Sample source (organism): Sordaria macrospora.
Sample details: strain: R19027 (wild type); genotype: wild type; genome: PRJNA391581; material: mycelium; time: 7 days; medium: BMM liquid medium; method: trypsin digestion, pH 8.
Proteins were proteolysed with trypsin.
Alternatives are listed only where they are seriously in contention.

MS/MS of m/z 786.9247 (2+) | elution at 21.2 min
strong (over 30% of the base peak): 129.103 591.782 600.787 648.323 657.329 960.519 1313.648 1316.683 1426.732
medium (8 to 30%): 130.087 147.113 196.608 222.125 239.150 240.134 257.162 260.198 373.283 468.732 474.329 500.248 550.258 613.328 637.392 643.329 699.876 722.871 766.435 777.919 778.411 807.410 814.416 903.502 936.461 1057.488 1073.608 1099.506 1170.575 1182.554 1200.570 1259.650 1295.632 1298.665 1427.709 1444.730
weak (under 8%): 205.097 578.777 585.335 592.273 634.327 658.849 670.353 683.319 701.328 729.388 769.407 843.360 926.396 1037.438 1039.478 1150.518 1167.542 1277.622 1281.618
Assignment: KQGGEIGHEYTLIK
Probability: 99%
Chemical formula: C70H113N19O22
Calculated mass: 1571.8308 Da
Intensity explained: 87%
Cleavages seen: 12 of 13
Source protein: Protein-serine/threonine kinase (SMACR_01802, A0A8S9A082)
Observed mass: 1571.835 Da
Order not shown by the fragments: G4-E5
Ion assignments:
m/z 1426.732: b13
m/z 1316.683: y12
m/z 129.103: y1-H2O
m/z 591.782: b11-H2O++
m/z 657.329: b12++
m/z 648.323: b12-H2O++
m/z 960.519: y8
m/z 1313.648: b12
m/z 600.787: b11++
m/z 260.198: y2
m/z 147.113: y1
m/z 1073.608: y9
m/z 778.411: parent-NH3++
m/z 240.134: b2-NH3
m/z 1427.709: y13-NH3
m/z 550.258: b10++
m/z 474.329: y4
m/z 1099.506: b10
m/z 239.150: b2-H2O
m/z 1444.730: y13
m/z 637.392: y5
m/z 613.328: b6
m/z 1200.570: b11
m/z 936.461: b9
m/z 903.502: y7
m/z 722.871: y13++
m/z 1259.650: y11
m/z 130.087: y1-NH3
m/z 373.283: y3
m/z 766.435: y6
m/z 257.162: b2
m/z 500.248: b5
m/z 777.919: parent-H2O++
m/z 807.410: b8
m/z 468.732: b9++
m/z 1182.554: b11-H2O
m/z 1298.665: y12-H2O
m/z 1295.632: b12-H2O
m/z 658.849: y12++
m/z 585.335: a6
m/z 670.353: b7
m/z 592.273: b11-NH3++